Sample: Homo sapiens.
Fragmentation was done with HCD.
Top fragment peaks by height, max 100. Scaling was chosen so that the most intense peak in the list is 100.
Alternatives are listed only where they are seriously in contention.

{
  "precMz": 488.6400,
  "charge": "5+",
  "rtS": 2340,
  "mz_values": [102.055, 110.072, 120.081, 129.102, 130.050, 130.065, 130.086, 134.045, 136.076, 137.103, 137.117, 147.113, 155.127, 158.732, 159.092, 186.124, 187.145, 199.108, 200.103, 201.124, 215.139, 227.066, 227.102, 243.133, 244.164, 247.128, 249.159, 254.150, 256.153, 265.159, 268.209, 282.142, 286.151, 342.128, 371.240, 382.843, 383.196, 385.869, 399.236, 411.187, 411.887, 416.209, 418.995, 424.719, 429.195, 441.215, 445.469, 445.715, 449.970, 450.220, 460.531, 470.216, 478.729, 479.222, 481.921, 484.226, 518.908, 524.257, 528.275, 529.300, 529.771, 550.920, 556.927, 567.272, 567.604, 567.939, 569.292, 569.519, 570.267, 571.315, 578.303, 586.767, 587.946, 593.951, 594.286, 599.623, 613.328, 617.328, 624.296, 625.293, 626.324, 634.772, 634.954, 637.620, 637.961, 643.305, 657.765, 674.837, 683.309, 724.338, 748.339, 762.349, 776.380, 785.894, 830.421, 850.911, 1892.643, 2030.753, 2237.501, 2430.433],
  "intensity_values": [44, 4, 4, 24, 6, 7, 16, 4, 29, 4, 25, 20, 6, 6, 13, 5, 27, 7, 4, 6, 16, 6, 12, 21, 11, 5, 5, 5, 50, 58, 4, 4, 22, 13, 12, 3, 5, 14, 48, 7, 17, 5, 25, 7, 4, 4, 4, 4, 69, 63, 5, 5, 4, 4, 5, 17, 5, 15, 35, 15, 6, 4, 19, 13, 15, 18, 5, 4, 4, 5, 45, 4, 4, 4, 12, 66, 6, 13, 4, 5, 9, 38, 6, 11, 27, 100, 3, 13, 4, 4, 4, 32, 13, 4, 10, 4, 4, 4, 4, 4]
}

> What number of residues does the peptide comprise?
It contains 19 residues.

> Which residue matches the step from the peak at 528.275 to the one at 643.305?
The peaks are 115.030 apart, matching aspartate (D) with residue mass 115.027.

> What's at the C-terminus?
K = lysine.

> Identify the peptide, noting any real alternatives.
1. REIEDPEDRKPEDWDERPK (probable)

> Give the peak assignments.
643.305  b5
599.623  y14 3+
265.159  y4 2+
256.153  y4-H2O 2+
399.236  b3
102.055  immonium E
528.275  b4
637.961  y15 3+
129.102  y1-H2O
286.151  b2
147.113  y1
567.939  y13 3+ 2nd isotope
130.086  y1-NH3
567.604  y13 3+ isotope
524.257  y12 3+
529.300  y4
674.837  b11-NH3 2+
342.128  internal EDP
159.092  immonium W
567.272  y13 3+
371.240  a3
637.620  b15 3+
244.164  y2
830.421  y6
626.324  y5-H2O
625.293  b5-H2O
785.894  y12 2+

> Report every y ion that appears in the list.
y1, y2, y4, y6, y12, y13, y14 and y15.

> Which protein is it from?
Calnexin (CANX, P27824), residues 274 to 292.

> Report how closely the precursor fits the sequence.
The mass error is +7.1 ppm, as the calculated m/z is 488.6365.

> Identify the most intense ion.
The peak at m/z 643.305 is b5: the first 5 residues (REIED), charge 1+.